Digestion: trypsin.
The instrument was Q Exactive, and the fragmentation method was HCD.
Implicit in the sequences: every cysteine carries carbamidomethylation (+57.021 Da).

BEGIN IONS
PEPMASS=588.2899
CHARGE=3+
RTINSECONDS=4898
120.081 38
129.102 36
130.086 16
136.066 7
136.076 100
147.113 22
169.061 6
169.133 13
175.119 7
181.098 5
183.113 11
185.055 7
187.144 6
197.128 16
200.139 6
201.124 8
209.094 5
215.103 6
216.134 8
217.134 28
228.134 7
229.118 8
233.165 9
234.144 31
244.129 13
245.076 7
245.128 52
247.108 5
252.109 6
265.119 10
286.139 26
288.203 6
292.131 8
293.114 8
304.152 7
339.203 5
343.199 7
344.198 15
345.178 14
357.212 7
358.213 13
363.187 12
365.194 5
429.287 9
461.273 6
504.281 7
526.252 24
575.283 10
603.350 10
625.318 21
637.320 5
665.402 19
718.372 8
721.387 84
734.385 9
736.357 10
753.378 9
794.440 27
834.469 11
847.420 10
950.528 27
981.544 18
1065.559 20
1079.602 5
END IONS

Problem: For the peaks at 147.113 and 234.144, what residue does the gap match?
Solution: Taking the difference yields 87.031, in agreement with serine (S), residue mass 87.032.

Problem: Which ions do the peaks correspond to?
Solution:
imm F: 120.081
y1-H2O: 129.102
y1-NH3: 130.086
imm Y: 136.076
y1: 147.113
a2: 216.134
y2: 234.144
b2: 244.129
y3-H2O: 345.178
y3: 363.187
b4: 504.281
y4: 526.252
b5: 603.350
y5: 625.318
b6: 718.372
y6-NH3: 736.357
y6: 753.378
b7: 847.420

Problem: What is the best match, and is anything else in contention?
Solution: KDFIVDEYQVYESK
Probability correct: 98%

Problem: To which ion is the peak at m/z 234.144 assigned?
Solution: m/z 234.144 is y2: the last 2 residues (SK), charge 1+.

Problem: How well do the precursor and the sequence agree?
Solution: Expected m/z 588.2893; deviation +1.0 ppm.